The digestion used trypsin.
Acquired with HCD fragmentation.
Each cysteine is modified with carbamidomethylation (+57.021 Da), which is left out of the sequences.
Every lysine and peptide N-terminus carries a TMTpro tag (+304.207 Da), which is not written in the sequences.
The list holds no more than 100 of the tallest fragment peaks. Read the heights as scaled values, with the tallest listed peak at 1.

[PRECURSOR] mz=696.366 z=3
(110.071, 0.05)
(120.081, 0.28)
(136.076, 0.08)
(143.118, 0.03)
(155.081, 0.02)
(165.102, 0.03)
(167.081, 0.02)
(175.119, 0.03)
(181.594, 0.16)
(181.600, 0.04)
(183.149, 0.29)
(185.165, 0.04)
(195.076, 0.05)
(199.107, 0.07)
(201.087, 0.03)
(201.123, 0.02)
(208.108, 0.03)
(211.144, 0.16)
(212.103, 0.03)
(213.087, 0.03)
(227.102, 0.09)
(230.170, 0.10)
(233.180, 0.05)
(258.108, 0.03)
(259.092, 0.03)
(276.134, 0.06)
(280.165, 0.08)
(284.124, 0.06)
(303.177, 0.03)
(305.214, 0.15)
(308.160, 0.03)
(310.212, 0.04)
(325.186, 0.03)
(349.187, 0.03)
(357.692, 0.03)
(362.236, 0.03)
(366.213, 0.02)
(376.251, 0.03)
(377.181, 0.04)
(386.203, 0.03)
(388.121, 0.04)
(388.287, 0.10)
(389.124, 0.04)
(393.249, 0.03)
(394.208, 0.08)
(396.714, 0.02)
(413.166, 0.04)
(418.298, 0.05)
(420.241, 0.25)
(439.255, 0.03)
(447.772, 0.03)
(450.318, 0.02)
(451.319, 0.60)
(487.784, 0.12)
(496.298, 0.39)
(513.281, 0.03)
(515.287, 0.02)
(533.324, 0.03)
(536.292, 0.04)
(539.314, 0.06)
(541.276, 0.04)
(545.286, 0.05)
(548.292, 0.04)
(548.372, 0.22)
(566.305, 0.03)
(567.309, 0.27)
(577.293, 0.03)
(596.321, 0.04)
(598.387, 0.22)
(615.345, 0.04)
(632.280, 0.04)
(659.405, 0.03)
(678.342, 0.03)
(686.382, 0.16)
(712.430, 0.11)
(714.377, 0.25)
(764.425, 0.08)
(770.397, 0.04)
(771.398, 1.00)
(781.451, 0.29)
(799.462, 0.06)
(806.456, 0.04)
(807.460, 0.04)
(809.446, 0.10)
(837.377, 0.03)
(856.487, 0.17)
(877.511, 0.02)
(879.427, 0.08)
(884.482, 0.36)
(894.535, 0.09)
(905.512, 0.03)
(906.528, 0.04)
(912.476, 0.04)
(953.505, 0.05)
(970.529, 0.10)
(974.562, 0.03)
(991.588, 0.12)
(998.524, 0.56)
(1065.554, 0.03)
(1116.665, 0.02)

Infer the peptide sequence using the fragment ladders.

At charge 3+, a precursor m/z of 696.366 gives a neutral mass of 2086.076 Da.

Start at 19.018 (water plus a proton) and follow the y series from the C-terminus:
y1 451.319: +432.301 = K(+304.21)
y2 598.387: +147.068 = F
y3 712.430: +114.043 = N
y4 879.427: +166.997 = S(+79.97)
Spacing between the final y ion and MH+: 1207.66 = a stretch of undetermined residues

b ladder, starting at 1.007 for a proton, read from the N-terminus:
b1 420.241: +419.234 = D with the terminal +304.21
b2 567.309: +147.068 = F
b3 714.377: +147.068 = F
b4 771.398: +57.021 = G
b5 884.482: +113.084 = L/I
b6 998.524: +114.042 = N

b 998.524 plus y 879.427 differs from the neutral mass plus two protons by 210.14 = maybe L/I + P; order not shown

The steps fix DFFGLN<210.14>S(+79.97)NFK, where a mass stands for residues that they leave open. Mass does not tell L from I, so L stands for either.

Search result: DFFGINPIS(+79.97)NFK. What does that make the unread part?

PI weighs 210.137, for the gap of 210.14.
Whole peptide: calculated 2086.079 Da, measured 2086.076.

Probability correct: 0.99
Interpreted peaks:
* 771.398 = b4
* 451.319 = y1
* 998.524 = b6
* 496.298 = y6-H3PO4²⁺
* 884.482 = b5
* 183.149 = PI-CO internal
* 781.451 = y4-H3PO4
* 120.081 = immonium F
* 567.309 = b2
* 714.377 = b3
* 420.241 = b1
* 598.387 = y2
* 856.487 = a5
* 686.382 = a3
* 211.144 = PI internal
* 305.214 = tag ion
* 991.588 = y6-H3PO4
* 712.430 = y3
* 970.529 = a6
* 894.535 = y5-H3PO4
* 879.427 = y4
* 539.314 = a2
* 545.286 = y6²⁺
* 447.772 = y5-H3PO4²⁺
* 212.103 = NP internal
* 325.186 = INP internal